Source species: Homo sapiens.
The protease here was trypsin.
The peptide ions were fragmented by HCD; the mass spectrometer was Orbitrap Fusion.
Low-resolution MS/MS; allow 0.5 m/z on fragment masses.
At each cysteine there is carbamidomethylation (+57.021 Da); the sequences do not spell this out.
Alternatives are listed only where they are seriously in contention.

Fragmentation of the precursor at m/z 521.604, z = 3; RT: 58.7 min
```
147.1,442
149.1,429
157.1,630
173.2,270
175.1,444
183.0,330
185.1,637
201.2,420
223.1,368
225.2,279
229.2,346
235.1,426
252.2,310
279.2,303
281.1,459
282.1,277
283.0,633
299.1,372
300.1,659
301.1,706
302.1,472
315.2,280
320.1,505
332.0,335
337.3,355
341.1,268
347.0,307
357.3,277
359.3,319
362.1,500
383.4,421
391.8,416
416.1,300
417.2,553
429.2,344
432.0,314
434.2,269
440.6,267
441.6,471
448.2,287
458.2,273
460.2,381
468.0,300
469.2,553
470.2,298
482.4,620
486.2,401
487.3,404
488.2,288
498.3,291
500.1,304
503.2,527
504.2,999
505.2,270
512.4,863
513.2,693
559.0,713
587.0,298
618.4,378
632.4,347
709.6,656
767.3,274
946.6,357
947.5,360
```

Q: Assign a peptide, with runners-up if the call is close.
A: IADFGLSNLYHQGK (99%)

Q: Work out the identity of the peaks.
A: 147.1 [y1], 157.1 [a2], 185.1 [b2], 300.1 [b3], 315.2 [y3-NH3], 332.0 [y3], 469.2 [y4], 504.2 [b5], 505.2 [b5 13C], 559.0 [y10^2+], 632.4 [y11^2+ or y5]

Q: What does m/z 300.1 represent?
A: The peak at m/z 300.1 is the ion b3, which here means the first 3 residues (IAD), charge 1+.

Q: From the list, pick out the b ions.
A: b2, b3 and b5.